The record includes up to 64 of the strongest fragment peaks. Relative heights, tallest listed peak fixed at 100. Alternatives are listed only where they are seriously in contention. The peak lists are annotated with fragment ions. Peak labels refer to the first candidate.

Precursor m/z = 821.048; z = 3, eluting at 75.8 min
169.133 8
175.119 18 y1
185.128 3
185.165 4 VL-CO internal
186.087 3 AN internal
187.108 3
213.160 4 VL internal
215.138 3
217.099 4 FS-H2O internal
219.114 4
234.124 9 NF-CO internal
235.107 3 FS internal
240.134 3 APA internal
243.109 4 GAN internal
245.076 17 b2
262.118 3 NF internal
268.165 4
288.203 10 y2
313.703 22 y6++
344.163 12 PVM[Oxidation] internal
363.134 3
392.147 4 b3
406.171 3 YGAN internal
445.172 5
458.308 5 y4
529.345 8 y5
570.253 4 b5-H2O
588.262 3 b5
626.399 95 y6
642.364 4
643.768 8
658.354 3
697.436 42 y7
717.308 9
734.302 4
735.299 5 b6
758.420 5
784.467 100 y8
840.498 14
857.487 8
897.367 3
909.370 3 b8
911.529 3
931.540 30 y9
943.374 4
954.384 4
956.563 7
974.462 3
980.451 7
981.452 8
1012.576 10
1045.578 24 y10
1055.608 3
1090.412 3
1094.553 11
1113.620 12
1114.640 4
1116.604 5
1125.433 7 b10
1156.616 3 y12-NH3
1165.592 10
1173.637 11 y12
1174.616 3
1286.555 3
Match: EDFPVM[Oxidation]SSSEYGANFSAPAAVLR
How sure: very strong, 99%
Mods: oxidation on M6; Matched intensity: 71%; Backbone bonds with an ion: 16 of 22; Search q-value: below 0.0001; Protein match: Beta sliding clamp (Pden_2834, A1B5X4); Organism: Paracoccus denitrificans; Measured neutral mass: 2460.122 Da; Order taken from the database: E1-D2, P4-V5, S9-E10, G12-A13, A20-V21
Likely also present: VSVLETTAPQVLLDR, charge 2, m/z 820.96; its peaks: b2 187.108, y7 840.498, y8 911.529, y9 1012.576, y10 1113.620

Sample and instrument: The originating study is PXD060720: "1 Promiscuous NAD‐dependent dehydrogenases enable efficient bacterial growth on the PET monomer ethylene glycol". The sample derives from Paracoccus denitrificans SD1. Peptides were generated by digestion with trypsin. Data were collected with HCD fragmentation on Orbitrap Exploris 480.